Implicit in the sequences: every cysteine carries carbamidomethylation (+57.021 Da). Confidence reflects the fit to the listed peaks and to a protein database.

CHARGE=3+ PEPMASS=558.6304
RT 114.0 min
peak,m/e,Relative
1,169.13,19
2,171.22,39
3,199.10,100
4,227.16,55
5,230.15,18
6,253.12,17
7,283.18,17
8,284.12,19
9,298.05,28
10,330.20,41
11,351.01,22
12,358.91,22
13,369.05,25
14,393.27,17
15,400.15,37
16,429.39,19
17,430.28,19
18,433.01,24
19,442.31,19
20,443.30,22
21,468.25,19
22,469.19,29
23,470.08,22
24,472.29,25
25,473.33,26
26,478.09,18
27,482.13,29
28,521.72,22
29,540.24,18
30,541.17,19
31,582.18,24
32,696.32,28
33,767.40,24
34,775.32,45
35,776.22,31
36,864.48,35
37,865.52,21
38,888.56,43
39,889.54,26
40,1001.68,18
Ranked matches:
  VVSELIAPANLS[Phospho]PQR | confident
Molecular formula: C70H121N20O25P | Error: +8.6 ppm | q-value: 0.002 | Taxon: Saccharomyces cerevisiae | Measured neutral mass: 1672.869 Da | Order not fixed by the main ion series: S3-A7, P8-L11, P13-R15
Annotation: 199.10 b(2) | 171.22 a(2) | 400.15 y(3) | 864.48 y(8)-H3PO4 | 469.19 y(4)-H3PO4 | 482.13 y(8)²⁺ | 696.32 y(6)-H3PO4 | 433.01 y(8)-H3PO4²⁺ or y(7)²⁺ | 767.40 y(7)-H3PO4 | 284.12 y(4)²⁺

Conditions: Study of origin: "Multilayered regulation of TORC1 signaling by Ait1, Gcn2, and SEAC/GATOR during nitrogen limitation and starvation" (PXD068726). Organism of origin: Saccharomyces cerevisiae. The protease used was trypsin. Instrument for these spectra: Orbitrap Fusion Lumos. Fragments were measured at unit resolution, so match them within 0.5 m/z.